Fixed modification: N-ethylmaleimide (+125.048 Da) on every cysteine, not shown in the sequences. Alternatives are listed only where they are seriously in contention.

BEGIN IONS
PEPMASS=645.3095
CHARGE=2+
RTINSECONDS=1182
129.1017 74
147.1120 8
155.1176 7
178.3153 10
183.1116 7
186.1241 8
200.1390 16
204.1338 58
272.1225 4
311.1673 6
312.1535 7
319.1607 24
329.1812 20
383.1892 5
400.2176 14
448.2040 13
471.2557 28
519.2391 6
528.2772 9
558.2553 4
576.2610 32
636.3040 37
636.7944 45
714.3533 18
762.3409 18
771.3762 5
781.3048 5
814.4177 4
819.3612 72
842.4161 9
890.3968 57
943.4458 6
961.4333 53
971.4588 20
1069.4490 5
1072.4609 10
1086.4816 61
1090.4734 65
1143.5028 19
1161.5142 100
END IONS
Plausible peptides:
1. KAEAAGWGAEDGK (99%)
PTMs: none
Elemental formula: C55H84N16O20
Precursor mass error: -0.3 ppm
Share of listed intensity explained: 97%
Bonds covered: 12 of 12
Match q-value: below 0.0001
Termini: one end was not made by the enzyme
Order taken from the database: none
Ions assigned:
129.1017 y1-H2O
147.1120 y1
183.1116 b2-NH3
186.1241 y2-H2O
200.1390 b2
204.1338 y2
272.1225 internal-AEA
311.1673 b3-H2O
312.1535 b3-NH3
319.1607 y3
329.1812 b3
383.1892 b4-NH3
400.2176 b4
448.2040 y4
471.2557 b5
519.2391 y5
528.2772 b6
558.2553 y6-H2O
576.2610 y6
636.3040 precursor-H2O²⁺
636.7944 precursor-NH3²⁺
714.3533 b7
762.3409 y7
771.3762 b8
814.4177 a9
819.3612 y8
842.4161 b9
890.3968 y9
961.4333 y10
971.4588 b10
1069.4490 b11-NH3
1072.4609 y11-H2O
1086.4816 b11
1090.4734 y11
1143.5028 b12
1161.5142 y12

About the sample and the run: The study's record names Yarrowia lipolytica and Rhodotorula toruloides. Sample details: strain: IFO0880; material: cells; method: label-free data-dependent acquisition, Orbitrap Fusion Lumos. Enzyme used for proteolysis: trypsin. The fragments were produced by HCD.